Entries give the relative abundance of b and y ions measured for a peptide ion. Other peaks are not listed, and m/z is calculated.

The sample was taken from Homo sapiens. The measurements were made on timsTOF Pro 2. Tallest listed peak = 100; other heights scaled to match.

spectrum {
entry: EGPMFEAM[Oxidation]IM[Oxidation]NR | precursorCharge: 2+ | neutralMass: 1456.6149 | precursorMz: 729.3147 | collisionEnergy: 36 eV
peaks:
284.124: 47 b3
289.162: 28 y2
415.165: 55 b4
436.197: 62 y3
549.281: 82 y4
562.233: 52 b5
691.276: 43 b6
696.317: 80 y5
762.313: 20 b7
767.354: 91 y6
896.396: 100 y7
909.348: 7 b8
1022.432: 13 b9
1043.465: 40 y8
1169.468: 33 b10
1174.505: 22 y9
}

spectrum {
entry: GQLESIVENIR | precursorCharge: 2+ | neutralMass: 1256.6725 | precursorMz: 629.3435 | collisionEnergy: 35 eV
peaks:
288.203: 11 y2
299.171: 37 b3
402.246: 31 y3
428.214: 18 b4
515.246: 8 b5
531.289: 57 y4
628.330: 13 b6
630.357: 67 y5
727.398: 11 b7
743.441: 37 y6
830.473: 100 y7
856.441: 16 b8
959.516: 26 y8
1072.600: 67 y9
}

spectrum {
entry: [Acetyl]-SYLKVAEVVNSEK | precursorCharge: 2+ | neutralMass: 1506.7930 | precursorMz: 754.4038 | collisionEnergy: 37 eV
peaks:
293.113: 63 b2
406.197: 32 b3
477.230: 46 y4
576.299: 66 y5
675.367: 63 y6
932.509: 100 b8
1031.577: 49 b9
1102.610: 37 y10
1361.695: 40 b12
}

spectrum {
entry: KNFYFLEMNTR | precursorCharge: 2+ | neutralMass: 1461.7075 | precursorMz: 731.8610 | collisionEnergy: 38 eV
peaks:
243.145: 27 b2
276.167: 14 y2
390.210: 8 y3
390.214: 47 b3
521.250: 66 y4
553.277: 27 b4
650.293: 68 y5
700.345: 26 b5
763.377: 100 y6
813.429: 20 b6
910.445: 81 y7
942.472: 15 b7
1073.508: 72 y8
1073.512: 46 b8
1187.555: 4 b9
1220.577: 27 y9
1288.603: 7 b10
1334.620: 28 y10
}

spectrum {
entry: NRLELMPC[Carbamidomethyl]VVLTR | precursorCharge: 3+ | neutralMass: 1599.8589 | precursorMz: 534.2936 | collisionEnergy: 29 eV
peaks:
271.151: 36 b2
313.685: 30 b5^2
422.739: 48 y7^2
488.319: 79 y4
513.278: 45 b4
557.281: 40 b9^2
587.388: 35 y5
609.323: 39 y10^2
626.362: 94 b5
747.418: 59 y6
757.403: 100 b6
844.471: 83 y7
975.511: 10 y8
1014.486: 29 b8
}

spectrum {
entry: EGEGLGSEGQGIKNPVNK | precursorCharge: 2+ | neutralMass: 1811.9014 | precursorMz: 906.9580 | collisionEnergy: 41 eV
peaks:
360.224: 77 y3
543.241: 19 b6
571.320: 99 y5
699.415: 91 y6
759.316: 100 b8
869.520: 81 y8
1054.600: 74 y10
1242.596: 81 b13
1270.675: 99 y12
}

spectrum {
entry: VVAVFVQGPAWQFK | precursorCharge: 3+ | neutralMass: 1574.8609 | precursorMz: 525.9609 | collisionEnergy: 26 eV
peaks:
270.181: 70 b3
369.250: 77 b4
388.708: 100 y6^2
516.318: 92 b5
608.319: 89 y4
615.386: 76 b6
679.356: 50 y5
776.409: 87 y6
800.466: 57 b8
833.430: 59 y7
961.489: 64 y8
1060.557: 98 y9
1207.626: 50 y10
}